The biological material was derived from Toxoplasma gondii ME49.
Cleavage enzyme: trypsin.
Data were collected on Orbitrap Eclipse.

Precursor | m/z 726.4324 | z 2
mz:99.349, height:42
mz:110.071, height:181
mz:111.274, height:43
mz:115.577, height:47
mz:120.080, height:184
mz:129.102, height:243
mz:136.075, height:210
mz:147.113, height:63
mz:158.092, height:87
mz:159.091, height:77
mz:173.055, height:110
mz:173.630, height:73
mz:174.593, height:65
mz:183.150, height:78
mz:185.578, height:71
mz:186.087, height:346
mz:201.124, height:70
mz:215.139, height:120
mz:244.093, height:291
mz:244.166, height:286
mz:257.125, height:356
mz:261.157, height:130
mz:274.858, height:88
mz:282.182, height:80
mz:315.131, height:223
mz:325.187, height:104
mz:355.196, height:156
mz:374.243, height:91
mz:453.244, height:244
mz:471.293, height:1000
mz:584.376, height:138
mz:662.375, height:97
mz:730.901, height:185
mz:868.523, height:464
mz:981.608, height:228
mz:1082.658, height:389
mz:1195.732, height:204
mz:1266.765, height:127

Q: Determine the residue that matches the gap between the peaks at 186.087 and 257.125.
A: A residue mass of 71.037, that of alanine (A), matches the observed gap of 71.038.

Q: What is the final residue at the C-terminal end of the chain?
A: Lysine, symbol K.

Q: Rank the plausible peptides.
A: NAALTIGNILPLNK
Probability: 99%
Alternatives: n/a

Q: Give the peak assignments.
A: 471.29 is y4+, 868.52 is y8+, 1082.66 is y10+, 257.13 is b3+, 186.09 is b2+, 453.24 is b5-H2O+, 129.10 is y1-H2O+, 981.61 is y9+, 1195.73 is y11+, 584.38 is y5+, 261.16 is y2+, 1266.77 is y12+, 215.14 is int LT, 325.19 is int PLN, 374.24 is y3+, 158.09 is a2+, 147.11 is y1+